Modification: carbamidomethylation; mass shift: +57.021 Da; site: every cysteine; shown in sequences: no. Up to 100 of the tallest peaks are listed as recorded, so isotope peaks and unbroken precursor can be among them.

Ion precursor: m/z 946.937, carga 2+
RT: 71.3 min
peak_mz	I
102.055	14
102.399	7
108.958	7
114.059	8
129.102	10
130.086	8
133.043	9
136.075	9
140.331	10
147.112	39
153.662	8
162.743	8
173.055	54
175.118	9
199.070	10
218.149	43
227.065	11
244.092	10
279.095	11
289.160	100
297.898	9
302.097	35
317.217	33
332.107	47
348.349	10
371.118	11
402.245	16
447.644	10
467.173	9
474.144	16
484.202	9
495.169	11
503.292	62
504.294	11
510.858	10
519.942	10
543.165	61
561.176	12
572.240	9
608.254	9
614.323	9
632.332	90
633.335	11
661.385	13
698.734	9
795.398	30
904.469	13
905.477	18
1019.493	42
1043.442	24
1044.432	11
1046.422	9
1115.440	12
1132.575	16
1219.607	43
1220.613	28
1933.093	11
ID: (carb)-EEDGSLSLDGADSTGVVAK
ID confidence: near certain, 99%
Close rivals: nothing close
Chemical formula: C76H125N21O35 | Monoisotopic mass: 1891.8647 Da | Bonds covered: 13 of 18 | Protein match: Transcription intermediary factor 1-beta (TRIM28, Q13263) | Residues: 677-695
Interpreted peaks: imm(E) = 102.055; y1-H2O = 129.102; y1-NH3 = 130.086; y1 = 147.112; b1 = 173.055; y2 = 218.149; int. DGA = 244.092; b2 = 302.097; y3 = 317.217; b4 = 474.144; b5-H2O = 543.165; b5 = 561.176; y7 = 661.385; y10 = 904.469; y11 = 1019.493; b10 = 1046.422; y12 = 1132.575; y13 = 1219.607; y13 iso1 = 1220.613

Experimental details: Sample species: Homo sapiens. Metastatic castration resistant prostate cancer tissues obtained at rapid autopsy were profiled by phosphoproteomics and integrated with mutational and transcriptomic data to infer activated kinases and signaling networks per patient. Patient pathway profiles were compared with prostate cancer cell lines such as 22Rv1. The sample: method: Q Exactive. Digestion: trypsin. Precursor fragmentation: HCD.